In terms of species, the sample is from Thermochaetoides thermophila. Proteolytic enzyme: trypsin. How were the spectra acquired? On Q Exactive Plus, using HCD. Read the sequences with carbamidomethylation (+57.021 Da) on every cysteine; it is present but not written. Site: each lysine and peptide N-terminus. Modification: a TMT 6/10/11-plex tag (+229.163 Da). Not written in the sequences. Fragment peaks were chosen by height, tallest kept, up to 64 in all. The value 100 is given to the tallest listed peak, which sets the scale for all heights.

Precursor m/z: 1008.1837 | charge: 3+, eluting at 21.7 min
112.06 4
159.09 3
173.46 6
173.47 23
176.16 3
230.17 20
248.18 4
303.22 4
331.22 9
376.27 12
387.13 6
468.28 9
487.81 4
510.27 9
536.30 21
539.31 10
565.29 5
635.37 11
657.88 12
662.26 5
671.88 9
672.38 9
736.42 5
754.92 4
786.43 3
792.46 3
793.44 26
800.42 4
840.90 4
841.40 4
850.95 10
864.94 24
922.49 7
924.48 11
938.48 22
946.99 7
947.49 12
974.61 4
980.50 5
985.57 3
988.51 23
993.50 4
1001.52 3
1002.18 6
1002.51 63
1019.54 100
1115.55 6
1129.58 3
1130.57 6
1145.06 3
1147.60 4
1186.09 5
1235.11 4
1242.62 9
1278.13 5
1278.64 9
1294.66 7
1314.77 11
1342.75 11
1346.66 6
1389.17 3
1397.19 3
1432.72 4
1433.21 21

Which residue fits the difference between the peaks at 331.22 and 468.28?
Here the gap is 137.06, a match for histidine (H) with its residue mass of 137.06.

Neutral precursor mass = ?
3021.529 Da, the result of (m/z minus 1.00728) times 3.

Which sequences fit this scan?
THAPRPLPGWPCEFQPEGTVCK (very strong, 99%)

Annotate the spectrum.
ion	m/z
y7	1019.54
b15++	1002.51
y5	793.44
b13++	864.94
b14++	938.48
y2	536.30
whole tag	230.17
y1	376.27
y3	635.37
a10	1314.77
b10	1342.75
b3	539.31
y20++ iso1	1278.64
b10++ iso1	672.38
b1	331.22
y7++	510.27
b2	468.28
y19++	1242.62
b10++	671.88
y9	1294.66
y6	922.49
y8-NH3	1130.57
b17++	1115.55
y21++	1346.66
p-H2O+++	1002.18
internal-PCE	387.13
internal-PCEFQ	662.26
y8-H2O++	565.29
y20++	1278.13
y4	736.42
b19-NH3++	1186.09
y12++ iso1	841.40
b12++	800.42
a1	303.22
y8	1147.60
y12++	840.90
b15-H2O++	993.50
b20-H2O++	1235.11
b7-NH3	985.57
b5	792.46
immonium W	159.09
y7-H2O	1001.52
y8-H2O	1129.58

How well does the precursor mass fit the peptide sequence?
The calculated m/z comes out at 1008.1859, for an error of -2.2 ppm.